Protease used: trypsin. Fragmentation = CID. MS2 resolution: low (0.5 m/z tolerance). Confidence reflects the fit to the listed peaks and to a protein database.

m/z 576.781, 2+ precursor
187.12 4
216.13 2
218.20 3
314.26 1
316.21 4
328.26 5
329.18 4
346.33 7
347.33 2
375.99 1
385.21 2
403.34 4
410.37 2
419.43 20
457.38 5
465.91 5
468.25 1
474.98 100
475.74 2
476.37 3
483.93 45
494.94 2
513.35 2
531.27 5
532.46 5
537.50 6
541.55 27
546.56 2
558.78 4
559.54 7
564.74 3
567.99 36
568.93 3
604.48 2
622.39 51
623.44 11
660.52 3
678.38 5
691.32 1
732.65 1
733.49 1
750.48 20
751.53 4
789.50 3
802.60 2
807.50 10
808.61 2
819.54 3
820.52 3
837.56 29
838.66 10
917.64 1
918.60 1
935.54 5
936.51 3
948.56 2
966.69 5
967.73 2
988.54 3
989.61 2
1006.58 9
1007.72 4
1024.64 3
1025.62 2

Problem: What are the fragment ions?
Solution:
- 218.20: y2 +AK
- 346.33: y3 +Q
- 622.39: y5 +FE
- 750.48: y6 +K
- 837.56: y7 +S
- 419.43: y7^2
- 966.69: y8 +E
- 483.93: y8^2
- 541.55: y9^2 +D
- 187.12: b2 +AD
- 316.21: b3 +E
- 403.34: b4 +S
- 531.27: b5 +K
- 678.38: b6 +F
- 807.50: b7 +E
- 935.54: b8 +Q
- 1006.58: b9 +A
- 328.26: y3-18
- 457.38: y4-18
- 604.48: y5-18
- 819.54: y7-18
- 474.98: y8-18^2
- 385.21: b4-18
- 513.35: b5-18
- 660.52: b6-18
- 789.50: b7-18
- 988.54: b9-18
- 567.99: precursor-18^2
- 623.44: y5 M+1
- 751.53: y6 M+1
- 808.61: b7 M+1
- 838.66: y7 M+1
- 936.51: b8 M+1
- 967.73: y8 M+1
- 989.61: b9-18 M+1
- 1007.72: b9 M+1

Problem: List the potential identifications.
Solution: ADESKFEQAK
Reliability: firm, 99%

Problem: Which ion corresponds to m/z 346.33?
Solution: The peak at m/z 346.33 is the ion y3, which here means the last 3 residues (QAK), charge 1+.

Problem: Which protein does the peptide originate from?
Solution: UPF0337 protein SAV0840 (SAV0840, Q99VG5), residues 2 to 11.